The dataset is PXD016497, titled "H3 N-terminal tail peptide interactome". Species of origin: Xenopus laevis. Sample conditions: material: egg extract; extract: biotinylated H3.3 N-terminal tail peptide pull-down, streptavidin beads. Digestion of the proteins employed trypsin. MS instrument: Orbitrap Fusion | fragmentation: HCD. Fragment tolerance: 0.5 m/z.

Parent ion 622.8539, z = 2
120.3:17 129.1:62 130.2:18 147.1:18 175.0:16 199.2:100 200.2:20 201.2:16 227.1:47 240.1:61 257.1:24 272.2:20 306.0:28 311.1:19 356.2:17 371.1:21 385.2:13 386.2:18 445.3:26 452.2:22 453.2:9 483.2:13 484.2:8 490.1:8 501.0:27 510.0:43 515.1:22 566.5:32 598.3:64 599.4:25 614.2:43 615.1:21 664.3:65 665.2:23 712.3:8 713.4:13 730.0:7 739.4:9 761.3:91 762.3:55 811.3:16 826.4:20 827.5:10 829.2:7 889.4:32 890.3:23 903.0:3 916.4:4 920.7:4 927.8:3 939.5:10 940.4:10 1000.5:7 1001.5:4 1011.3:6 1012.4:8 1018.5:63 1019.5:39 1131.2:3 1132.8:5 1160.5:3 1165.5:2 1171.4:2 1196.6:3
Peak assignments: 199.2 is a2, 761.3 is y6, 1018.5 is y8, 762.3 is y6 iso1, 227.1 is b2, 614.2 is y5, 510.0 is y8^2+, 1019.5 is y8 iso1, 566.5 is y9^2+, 889.4 is y7, 445.3 is y7^2+, 890.3 is y7 iso1, 515.1 is y4, 615.1 is y5 iso1, 272.2 is y2, 386.2 is y3, 356.2 is b3, 175.0 is y1, 713.4 is b6-NH3, 712.3 is b6-H2O, 484.2 is b4, 1000.5 is y8-H2O
Suggested sequence: LIEKFVENPR
Match probability: 99%
Calculated monoisotopic mass: 1243.6925 Da | Error: +0.6 ppm | Intensity explained: 51% | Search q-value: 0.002 | Peptide ends: one end was not made by the enzyme